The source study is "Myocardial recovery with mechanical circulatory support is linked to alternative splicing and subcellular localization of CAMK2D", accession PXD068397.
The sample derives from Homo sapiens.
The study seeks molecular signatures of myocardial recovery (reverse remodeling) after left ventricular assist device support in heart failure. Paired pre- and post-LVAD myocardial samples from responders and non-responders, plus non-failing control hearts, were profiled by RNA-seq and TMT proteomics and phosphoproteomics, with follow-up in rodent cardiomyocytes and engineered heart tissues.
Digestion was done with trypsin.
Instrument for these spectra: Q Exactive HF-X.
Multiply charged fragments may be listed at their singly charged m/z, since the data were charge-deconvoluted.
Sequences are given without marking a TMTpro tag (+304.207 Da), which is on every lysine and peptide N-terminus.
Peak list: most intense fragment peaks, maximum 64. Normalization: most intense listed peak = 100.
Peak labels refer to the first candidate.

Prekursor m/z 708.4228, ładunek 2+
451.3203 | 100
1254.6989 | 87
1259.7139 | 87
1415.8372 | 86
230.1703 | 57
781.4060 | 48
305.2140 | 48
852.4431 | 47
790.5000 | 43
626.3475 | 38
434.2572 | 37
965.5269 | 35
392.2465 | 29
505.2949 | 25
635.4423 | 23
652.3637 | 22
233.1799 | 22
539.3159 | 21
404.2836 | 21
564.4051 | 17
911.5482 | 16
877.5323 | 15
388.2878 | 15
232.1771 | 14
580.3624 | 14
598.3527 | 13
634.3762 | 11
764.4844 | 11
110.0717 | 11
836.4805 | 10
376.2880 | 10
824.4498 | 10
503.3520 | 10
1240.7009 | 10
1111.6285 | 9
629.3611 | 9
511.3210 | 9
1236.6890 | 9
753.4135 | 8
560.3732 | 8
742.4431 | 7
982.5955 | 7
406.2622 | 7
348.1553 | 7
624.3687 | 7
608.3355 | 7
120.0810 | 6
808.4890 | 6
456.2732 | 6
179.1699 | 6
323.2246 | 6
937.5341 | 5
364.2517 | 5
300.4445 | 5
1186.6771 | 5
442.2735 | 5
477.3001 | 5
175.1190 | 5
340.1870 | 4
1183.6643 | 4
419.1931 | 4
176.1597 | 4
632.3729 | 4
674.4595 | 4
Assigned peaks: y(1) +K 451.3203, y(2) +I 564.4051, y(3) +A 635.4423, y(4) +E 764.4844, y(5) +F 911.5482, y(6) +A 982.5955, b(1) +E 434.2572, b(2) +A 505.2949, b(3) +F 652.3637, b(4) +E 781.4060, b(5) +A 852.4431, b(6) +I 965.5269, a(1) 406.2622, a(2) 477.3001, a(3) 624.3687, a(4) 753.4135, a(5) 824.4498, a(6) 937.5341, parent 1415.8372, int(AFE) 348.1553, int(AFEA) 419.1931, F immonium 120.0810, whole tag 305.2140
Proposed peptide: EAFEAIK
Match confidence: 0.50
Other contenders: EAFEALK 0.50